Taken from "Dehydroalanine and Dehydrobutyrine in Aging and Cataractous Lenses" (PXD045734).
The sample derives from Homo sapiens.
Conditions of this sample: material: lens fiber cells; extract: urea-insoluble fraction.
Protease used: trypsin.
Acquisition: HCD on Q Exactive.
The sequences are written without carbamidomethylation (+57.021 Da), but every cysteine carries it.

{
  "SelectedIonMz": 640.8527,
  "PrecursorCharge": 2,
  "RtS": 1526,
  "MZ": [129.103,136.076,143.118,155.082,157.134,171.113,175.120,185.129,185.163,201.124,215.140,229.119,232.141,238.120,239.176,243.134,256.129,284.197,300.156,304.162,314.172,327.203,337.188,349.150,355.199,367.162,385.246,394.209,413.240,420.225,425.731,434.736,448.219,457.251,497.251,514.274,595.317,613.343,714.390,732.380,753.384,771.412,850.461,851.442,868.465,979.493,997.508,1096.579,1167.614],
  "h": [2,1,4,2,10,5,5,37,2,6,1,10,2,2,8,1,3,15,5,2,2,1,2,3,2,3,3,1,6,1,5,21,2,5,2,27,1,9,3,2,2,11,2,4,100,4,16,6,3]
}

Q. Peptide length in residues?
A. It has 13 residues.

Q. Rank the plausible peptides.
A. IAVQ(+0.98)PGTVGPQGR (0.99)

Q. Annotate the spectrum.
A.
143.118 internal-AV-CO
155.082 internal-PG
157.134 a2
171.113 internal-AV
175.120 y1
185.129 b2
201.124 internal-TV
229.119 internal-VQ(+0.98)
232.141 y2
238.120 internal-PGT-H2O
256.129 internal-PGT
284.197 b3
300.156 internal-AVQ(+0.98)
355.199 internal-PGTV
385.246 a4
413.240 b4
425.731 y9-H2O^2+
434.736 y9^2+
457.251 y4
497.251 y5-NH3
514.274 y5
613.343 y6
714.390 y7
771.412 y8
850.461 y9-H2O
851.442 y9-NH3
868.465 y9
979.493 y10-H2O
997.508 y10
1096.579 y11
1167.614 y12

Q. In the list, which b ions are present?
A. b2, b3 and b4.

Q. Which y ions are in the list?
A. y1, y2, y4, y5, y6, y7, y8, y9, y10, y11 and y12.

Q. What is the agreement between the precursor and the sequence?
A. Calculated m/z: 640.8515; error: +1.9 ppm.